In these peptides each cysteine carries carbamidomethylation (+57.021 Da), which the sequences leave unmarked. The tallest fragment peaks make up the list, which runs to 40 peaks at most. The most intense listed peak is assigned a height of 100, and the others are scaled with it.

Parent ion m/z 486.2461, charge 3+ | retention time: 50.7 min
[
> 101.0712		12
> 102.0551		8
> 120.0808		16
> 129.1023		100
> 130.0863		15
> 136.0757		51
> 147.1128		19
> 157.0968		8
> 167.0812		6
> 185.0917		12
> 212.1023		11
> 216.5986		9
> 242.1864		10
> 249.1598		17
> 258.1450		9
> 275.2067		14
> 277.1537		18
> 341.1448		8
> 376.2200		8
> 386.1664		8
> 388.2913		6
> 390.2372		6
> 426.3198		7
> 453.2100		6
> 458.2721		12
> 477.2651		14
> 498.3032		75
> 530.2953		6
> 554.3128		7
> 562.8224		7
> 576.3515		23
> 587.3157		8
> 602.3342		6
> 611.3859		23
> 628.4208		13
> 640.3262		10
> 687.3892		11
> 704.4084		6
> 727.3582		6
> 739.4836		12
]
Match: YLLPNESYTTQK
Est. probability: 0.90
Modifications: none
Elemental formula: C66H101N15O22
Backbone bonds with an ion: 7 of 11
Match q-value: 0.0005
Source protein: Dextranase (dexA, Q54443)
Measured neutral mass: 1455.716 Da
Identified fragments:
[
> 101.0712		12 [immonium Q]
> 102.0551		8 [immonium E]
> 120.0808		16 [n/a]
> 129.1023		100 [y1-H2O]
> 130.0863		15 [y1-NH3]
> 136.0757		51 [immonium Y]
> 147.1128		19 [y1]
> 157.0968		8 [n/a]
> 167.0812		6 [n/a]
> 185.0917		12 [n/a]
> 212.1023		11 [n/a]
> 216.5986		9 [n/a]
> 242.1864		10 [n/a]
> 249.1598		17 [a2]
> 258.1450		9 [y2-NH3]
> 275.2067		14 [n/a]
> 277.1537		18 [b2]
> 341.1448		8 [internal PNE]
> 376.2200		8 [y3]
> 386.1664		8 [n/a]
> 388.2913		6 [n/a]
> 390.2372		6 [b3]
> 426.3198		7 [n/a]
> 453.2100		6 [n/a]
> 458.2721		12 [n/a]
> 477.2651		14 [y4]
> 498.3032		75 [n/a]
> 530.2953		6 [n/a]
> 554.3128		7 [n/a]
> 562.8224		7 [n/a]
> 576.3515		23 [n/a]
> 587.3157		8 [n/a]
> 602.3342		6 [n/a]
> 611.3859		23 [n/a]
> 628.4208		13 [n/a]
> 640.3262		10 [y5]
> 687.3892		11 [n/a]
> 704.4084		6 [n/a]
> 727.3582		6 [y6]
> 739.4836		12 [n/a]
]
Likely interfering peptide: RLLDIKPSSNLQGMIKK, charge 4, m/z 486.04; its peaks: y2 275.21, y3 388.29, b4 498.30, y5 576.35, b5 611.39, y6 704.41, b6 739.48

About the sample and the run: The material is from Streptococcus mutans serotype C. Conditions of this sample: material: cytoplasmic membrane; medium: Terleckyj defined medium; genotype: srtA deletion. The protein sample was treated with trypsin for digestion. Recorded on Q Exactive HF.